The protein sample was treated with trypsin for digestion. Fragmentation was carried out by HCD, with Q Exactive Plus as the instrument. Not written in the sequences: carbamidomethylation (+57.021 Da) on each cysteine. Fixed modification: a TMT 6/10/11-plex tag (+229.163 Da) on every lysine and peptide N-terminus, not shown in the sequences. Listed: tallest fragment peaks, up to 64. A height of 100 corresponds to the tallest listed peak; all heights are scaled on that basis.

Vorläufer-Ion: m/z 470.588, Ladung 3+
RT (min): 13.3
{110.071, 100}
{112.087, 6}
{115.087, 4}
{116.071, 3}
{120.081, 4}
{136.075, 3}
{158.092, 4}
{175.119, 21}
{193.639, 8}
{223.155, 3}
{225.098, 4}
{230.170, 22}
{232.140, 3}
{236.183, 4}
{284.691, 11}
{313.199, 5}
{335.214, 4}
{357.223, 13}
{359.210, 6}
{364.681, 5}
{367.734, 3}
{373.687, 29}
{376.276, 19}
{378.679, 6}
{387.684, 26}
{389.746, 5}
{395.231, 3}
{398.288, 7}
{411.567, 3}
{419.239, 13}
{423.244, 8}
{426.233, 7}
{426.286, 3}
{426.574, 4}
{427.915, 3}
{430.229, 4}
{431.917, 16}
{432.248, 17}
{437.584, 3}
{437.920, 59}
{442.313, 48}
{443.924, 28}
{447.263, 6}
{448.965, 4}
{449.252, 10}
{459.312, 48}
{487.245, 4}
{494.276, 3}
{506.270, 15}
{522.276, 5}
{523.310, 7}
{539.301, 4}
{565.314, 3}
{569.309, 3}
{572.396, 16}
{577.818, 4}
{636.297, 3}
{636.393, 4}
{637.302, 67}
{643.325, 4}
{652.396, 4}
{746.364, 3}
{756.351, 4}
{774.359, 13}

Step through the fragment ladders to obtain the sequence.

For precursor m/z 470.588 and charge 3+: neutral mass 1408.742 Da.

y ions read from the C-terminal end; the starting point is water plus a proton (19.018):
y1 376.276: +357.258 = K(+229.16)
y2 523.310: +147.034 = M(+15.99)
y3 636.393: +113.083 = L/I
Step from the last y ion to MH+: 773.36 = an unassigned stretch

Reading from the N-terminal end, the b series starts at a proton (1.007):
b1 359.210: +358.203 = E with the terminal +229.16
b2 522.276: +163.066 = Y
b3 637.302: +115.026 = D
b4 774.359: +137.057 = H
MH+ - H2O - last b ion: 617.38 = an unassigned stretch

The peptide assignment is EYDHLM[Oxidation]K, for which the calculated mass is 1408.743 Da. The mass differences alone cannot distinguish L from I.

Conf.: 99%
Annotated peaks: y1 at 376.28, y2 at 523.31, y3 at 636.39, b1 at 359.21, b2 at 522.28, b3 at 637.30, b4 at 774.36, b4++ at 387.68, y2-CH4SO at 459.31, y3-CH4SO at 572.40, b4-H2O at 756.35, b4-H2O++ at 378.68, a2 at 494.28, a4 at 746.36, parent-CH4SO+++ at 449.25, immonium H at 110.07, immonium Y at 136.08, whole tag at 230.17